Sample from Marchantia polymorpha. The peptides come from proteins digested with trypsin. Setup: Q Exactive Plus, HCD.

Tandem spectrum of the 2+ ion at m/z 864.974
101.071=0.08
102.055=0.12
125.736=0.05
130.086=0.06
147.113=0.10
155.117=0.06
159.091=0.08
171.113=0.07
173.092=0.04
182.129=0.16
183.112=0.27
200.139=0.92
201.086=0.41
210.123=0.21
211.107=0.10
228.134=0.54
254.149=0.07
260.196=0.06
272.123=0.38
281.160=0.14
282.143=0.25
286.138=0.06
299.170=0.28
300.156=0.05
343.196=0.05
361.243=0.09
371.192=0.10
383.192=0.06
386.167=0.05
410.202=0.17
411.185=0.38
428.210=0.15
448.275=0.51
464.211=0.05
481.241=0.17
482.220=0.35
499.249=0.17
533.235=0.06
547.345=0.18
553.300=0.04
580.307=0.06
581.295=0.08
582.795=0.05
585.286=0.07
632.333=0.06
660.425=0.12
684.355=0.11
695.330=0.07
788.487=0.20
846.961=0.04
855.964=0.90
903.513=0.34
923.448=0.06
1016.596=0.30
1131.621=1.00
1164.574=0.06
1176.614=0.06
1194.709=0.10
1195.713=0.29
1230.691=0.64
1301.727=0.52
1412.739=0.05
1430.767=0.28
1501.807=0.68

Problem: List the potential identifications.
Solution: QVAEAVDLDQLVSTIK [very high]

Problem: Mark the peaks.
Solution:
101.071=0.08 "a1"
102.055=0.12 "E immonium"
125.736=0.05 "?"
130.086=0.06 "y1-NH3"
147.113=0.10 "y1"
155.117=0.06 "?"
159.091=0.08 "?"
171.113=0.07 "int VA"
173.092=0.04 "int AE-CO"
182.129=0.16 "?"
183.112=0.27 "?"
200.139=0.92 "a2"
201.086=0.41 "int AE"
210.123=0.21 "b2-H2O"
211.107=0.10 "b2-NH3"
228.134=0.54 "b2"
254.149=0.07 "?"
260.196=0.06 "y2"
272.123=0.38 "int AEA"
281.160=0.14 "b3-H2O"
282.143=0.25 "b3-NH3"
286.138=0.06 "int AVD"
299.170=0.28 "b3"
300.156=0.05 "int VAE"
343.196=0.05 "?"
361.243=0.09 "y3"
371.192=0.10 "int VAEA"
383.192=0.06 "?"
386.167=0.05 "?"
410.202=0.17 "b4-H2O"
411.185=0.38 "b4-NH3"
428.210=0.15 "b4"
448.275=0.51 "y4"
464.211=0.05 "?"
481.241=0.17 "b5-H2O"
482.220=0.35 "b5-NH3"
499.249=0.17 "b5"
533.235=0.06 "?"
547.345=0.18 "y5"
553.300=0.04 "?"
580.307=0.06 "b6-H2O"
581.295=0.08 "b6-NH3"
582.795=0.05 "?"
585.286=0.07 "?"
632.333=0.06 "?"
660.425=0.12 "y6"
684.355=0.11 "?"
695.330=0.07 "b7-H2O"
788.487=0.20 "y7"
846.961=0.04 "?"
855.964=0.90 "prec-H2O++"
903.513=0.34 "y8"
923.448=0.06 "b9-H2O"
1016.596=0.30 "y9"
1131.621=1.00 "y10"
1164.574=0.06 "?"
1176.614=0.06 "?"
1194.709=0.10 "?"
1195.713=0.29 "?"
1230.691=0.64 "y11"
1301.727=0.52 "y12"
1412.739=0.05 "?"
1430.767=0.28 "y13"
1501.807=0.68 "y14"

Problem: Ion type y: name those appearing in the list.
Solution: y1, y2, y3, y4, y5, y6, y7, y8, y9, y10, y11, y12, y13 and y14.

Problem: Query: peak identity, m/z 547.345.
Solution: The signal at m/z 547.345 corresponds to y5, namely the last 5 residues (VSTIK), charge 1+.

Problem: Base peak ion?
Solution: Ion: y10. m/z: 1131.621. Corresponds to the last 10 residues (DLDQLVSTIK), charge 1+.

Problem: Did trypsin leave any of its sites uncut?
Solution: Missed sites: 0.